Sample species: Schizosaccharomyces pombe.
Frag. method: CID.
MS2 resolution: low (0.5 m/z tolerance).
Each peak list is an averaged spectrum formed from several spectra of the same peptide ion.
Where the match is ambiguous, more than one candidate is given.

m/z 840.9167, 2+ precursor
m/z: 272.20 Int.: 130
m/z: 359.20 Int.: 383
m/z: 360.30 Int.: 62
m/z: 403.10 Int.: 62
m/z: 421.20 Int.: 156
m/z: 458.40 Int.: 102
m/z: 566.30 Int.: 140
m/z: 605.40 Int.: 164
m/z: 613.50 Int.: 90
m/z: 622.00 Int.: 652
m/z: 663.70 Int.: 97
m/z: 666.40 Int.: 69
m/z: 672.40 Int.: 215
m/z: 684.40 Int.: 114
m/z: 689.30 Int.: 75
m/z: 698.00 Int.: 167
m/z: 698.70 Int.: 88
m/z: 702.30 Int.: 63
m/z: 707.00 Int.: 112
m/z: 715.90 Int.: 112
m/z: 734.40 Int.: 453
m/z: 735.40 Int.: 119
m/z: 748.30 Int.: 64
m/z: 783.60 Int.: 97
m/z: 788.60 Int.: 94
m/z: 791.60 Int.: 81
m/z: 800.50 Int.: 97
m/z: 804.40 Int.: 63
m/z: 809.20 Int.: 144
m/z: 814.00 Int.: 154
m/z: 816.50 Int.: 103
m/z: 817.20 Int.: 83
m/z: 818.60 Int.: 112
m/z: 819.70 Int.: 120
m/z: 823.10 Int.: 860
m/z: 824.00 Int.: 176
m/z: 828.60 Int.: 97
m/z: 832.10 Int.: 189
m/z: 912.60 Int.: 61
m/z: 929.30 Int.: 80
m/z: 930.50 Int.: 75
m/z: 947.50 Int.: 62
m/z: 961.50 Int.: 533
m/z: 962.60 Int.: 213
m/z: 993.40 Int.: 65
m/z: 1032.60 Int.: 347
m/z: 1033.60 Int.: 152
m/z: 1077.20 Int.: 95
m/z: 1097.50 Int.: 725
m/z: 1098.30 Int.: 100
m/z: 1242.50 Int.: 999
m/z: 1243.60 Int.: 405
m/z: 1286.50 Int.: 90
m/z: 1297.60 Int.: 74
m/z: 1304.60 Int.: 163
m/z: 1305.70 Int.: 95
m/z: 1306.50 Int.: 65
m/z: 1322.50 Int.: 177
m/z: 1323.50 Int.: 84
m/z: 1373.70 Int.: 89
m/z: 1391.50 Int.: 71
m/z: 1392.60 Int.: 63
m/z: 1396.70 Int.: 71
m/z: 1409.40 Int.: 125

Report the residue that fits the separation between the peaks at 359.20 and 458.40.
The peaks are 99.20 apart, matching valine (V) with residue mass 99.07.

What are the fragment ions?
272.20 (y2) | 359.20 (y3) | 458.40 (y4) | 605.40 (y5) | 734.40 (y6) | 961.50 (y8) | 1032.60 (y9) | 1242.50 (y11) | 622.00 (y11²⁺) | 672.40 (y12²⁺) | 715.90 (y13²⁺) | 947.50 (b9) | 1322.50 (b12) | 788.60 (y14-H2O²⁺) | 421.20 (b4-H2O) | 702.30 (b7-H2O) | 816.50 (b8-H2O) | 1304.60 (b12-H2O) | 1391.50 (b13-H2O) | 832.10 (precursor-H2O²⁺) | 360.30 (y3 isotope) | 735.40 (y6 isotope) | 962.60 (y8 isotope) | 1033.60 (y9 isotope) | 1243.60 (y11 isotope) | 1305.70 (b12-H2O isotope) | 1323.50 (b12 isotope)

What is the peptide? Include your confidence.
SYSTPIANIEM(+15.99)VSPR - 0.99

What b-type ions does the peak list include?
b9 and b12.

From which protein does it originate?
Anthranilate phosphoribosyltransferase (trp4, O60122), residues 73 to 87.

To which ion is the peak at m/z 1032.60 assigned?
m/z 1032.60 corresponds to y9, i.e. the last 9 residues (ANIEMVSPR), charge 1+.